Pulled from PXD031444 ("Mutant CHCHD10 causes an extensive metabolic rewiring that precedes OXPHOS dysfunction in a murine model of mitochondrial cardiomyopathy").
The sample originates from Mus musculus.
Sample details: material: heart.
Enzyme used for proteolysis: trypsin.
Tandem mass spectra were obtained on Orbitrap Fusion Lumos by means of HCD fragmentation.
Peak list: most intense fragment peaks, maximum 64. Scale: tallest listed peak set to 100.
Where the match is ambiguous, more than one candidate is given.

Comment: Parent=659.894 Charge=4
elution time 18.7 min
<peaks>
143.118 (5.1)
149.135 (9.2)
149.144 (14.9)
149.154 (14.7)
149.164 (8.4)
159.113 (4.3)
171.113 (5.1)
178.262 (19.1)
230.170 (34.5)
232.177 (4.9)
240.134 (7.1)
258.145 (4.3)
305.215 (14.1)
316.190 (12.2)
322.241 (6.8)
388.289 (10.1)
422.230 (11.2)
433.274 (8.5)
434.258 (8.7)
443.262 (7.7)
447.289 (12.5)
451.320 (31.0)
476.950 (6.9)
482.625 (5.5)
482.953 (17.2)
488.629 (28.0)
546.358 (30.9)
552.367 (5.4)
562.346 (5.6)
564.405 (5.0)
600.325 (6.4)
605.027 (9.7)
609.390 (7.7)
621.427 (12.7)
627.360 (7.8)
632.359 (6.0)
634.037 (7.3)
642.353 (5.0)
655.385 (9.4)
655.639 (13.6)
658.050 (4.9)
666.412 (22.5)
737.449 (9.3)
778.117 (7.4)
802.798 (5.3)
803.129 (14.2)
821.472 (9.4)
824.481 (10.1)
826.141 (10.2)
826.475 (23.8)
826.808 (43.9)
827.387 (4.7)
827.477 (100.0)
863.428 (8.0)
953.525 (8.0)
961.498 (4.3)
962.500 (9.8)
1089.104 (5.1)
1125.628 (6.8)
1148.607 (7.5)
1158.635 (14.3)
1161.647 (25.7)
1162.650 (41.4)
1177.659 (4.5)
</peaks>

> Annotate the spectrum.
y1 (451.320) | y2 (552.367) | y3 (609.390) | y4 (666.412) | y5 (737.449) | y6 (824.481) | y7 (953.525) | b1 (433.274) | b7^3 (605.027) | b8^3 (634.037) | p-18^4 (655.385) | p-17^4 (655.639) | whole tag (305.215)

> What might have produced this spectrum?
* [TMTpro]-QQK[TMTpro]K[TMTpro]EEESAGGTK[TMTpro] | 99%

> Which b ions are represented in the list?
b1, b7 and b8.

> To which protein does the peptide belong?
NEDD8-conjugating enzyme Ubc12 (Ube2m, P61082), residues 9 to 21.